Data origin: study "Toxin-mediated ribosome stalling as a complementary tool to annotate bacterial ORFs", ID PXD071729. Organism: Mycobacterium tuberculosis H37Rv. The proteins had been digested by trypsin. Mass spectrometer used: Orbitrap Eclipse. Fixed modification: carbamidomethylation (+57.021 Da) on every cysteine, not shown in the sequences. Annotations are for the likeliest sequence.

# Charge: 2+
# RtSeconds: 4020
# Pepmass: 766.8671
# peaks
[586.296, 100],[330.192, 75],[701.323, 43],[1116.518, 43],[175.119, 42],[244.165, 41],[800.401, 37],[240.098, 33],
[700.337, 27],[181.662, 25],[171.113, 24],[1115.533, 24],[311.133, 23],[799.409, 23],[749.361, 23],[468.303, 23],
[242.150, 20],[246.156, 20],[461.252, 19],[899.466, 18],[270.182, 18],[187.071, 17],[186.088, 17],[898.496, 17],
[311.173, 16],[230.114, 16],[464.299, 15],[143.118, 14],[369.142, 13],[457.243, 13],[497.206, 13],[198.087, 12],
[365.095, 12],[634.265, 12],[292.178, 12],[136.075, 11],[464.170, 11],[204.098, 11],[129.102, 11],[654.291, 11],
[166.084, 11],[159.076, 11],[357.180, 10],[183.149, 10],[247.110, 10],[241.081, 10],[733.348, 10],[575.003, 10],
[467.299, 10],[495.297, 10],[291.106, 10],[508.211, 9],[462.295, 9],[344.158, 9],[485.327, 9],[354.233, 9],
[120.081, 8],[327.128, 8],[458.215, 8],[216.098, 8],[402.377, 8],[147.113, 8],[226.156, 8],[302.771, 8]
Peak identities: {"175.119": "y1", "246.156": "y2", "586.296": "y6", "701.323": "y7", "800.401": "y8", "899.466": "y9", "1116.518": "y11", "171.113": "b2", "270.182": "b3", "634.265": "b6", "733.348": "b7", "143.118": "a2", "365.095": "internal M[Oxidation]GC"}
Ranking: {"VAVM[Oxidation]GCVVN[Deamidated]GPGEAR": "almost certain"}
Modifications: oxidation on M4 and deamidation on N9 | Molecular formula: C62H105N19O22S2 | Bond coverage: 9 of 14 | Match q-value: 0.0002 | Protein: 4-hydroxy-3-methylbut-2-en-1-yl diphosphate synthase (flavodoxin) (ispG, P9WKG3) | Order not shown by the fragments: V1-A2, G5-C6, G10-E13